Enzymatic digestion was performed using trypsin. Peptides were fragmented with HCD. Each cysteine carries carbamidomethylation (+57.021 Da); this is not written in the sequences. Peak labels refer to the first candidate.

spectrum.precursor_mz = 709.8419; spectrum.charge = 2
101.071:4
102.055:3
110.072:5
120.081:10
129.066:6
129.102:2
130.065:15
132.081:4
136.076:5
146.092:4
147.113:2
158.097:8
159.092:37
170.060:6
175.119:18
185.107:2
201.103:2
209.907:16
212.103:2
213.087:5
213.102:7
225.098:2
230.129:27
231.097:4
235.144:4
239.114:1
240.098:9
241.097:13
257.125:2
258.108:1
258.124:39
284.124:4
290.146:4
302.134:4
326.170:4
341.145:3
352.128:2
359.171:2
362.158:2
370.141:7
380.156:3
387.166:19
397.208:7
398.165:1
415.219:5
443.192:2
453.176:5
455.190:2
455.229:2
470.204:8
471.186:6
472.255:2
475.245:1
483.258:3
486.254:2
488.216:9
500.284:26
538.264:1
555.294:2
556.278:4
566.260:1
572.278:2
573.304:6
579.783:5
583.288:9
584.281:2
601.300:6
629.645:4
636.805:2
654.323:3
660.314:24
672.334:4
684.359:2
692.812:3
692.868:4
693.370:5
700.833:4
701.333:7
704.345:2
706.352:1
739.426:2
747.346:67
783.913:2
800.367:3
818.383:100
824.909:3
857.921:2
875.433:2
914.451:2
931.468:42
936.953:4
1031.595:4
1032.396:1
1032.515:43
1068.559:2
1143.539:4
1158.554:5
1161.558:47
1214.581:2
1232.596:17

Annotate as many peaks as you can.
y1 +R (175.119) | y2 +D (290.146) | y4 +PI (500.284) | y5 +C (660.314) | y6 +S (747.346) | y7 +A (818.383) | y8 +L (931.468) | y9 +T (1032.515) | y10 +E (1161.558) | y11 +A (1232.596) | b2 +WA (258.124) | b3 +E (387.166) | b4 +T (488.216) | b5 +L (601.300) | b6 +A (672.334) | y4-NH3 (483.258) | y7-H2O (800.367) | y10-H2O (1143.539) | y10-H2O(2+) (572.278) | y11-H2O (1214.581) | b4-H2O (470.204) | b5-H2O (583.288) | b6-H2O (654.323) | a2 (230.129) | a3 (359.171) | a5 (573.304) | parent-H2O(2+) (700.833) | parent-NH3(2+) (701.333) | int ET-H2O (213.087) | int ET (231.097) | int AET-H2O (284.124) | int AET (302.134) | int PID (326.170) | int AETL (415.219) | immonium E (102.055) | immonium W (159.092)

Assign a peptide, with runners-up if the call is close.
WAETLASCPIDR [99%]

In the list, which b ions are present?
b2, b3, b4, b5 and b6.

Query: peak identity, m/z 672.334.
m/z 672.334 is due to b6, that is, the first 6 residues (WAETLA), charge 1+.